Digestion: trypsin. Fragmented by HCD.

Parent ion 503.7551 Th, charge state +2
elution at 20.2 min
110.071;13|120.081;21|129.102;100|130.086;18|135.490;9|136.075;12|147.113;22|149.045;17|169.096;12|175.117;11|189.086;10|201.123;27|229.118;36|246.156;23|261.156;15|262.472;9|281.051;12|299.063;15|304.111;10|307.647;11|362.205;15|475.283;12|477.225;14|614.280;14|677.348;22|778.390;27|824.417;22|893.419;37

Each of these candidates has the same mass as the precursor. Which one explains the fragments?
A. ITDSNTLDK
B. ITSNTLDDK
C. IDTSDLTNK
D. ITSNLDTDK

Answer: C

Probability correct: 0.99
Fragment assignments:
y1-H2O 129.102
y8 893.419
b2 229.118
y7 778.390
a2 201.123
y1 147.113
y6 677.348
y1-NH3 130.086
y2 261.156
y3 362.205
y4 475.283
int TS 189.086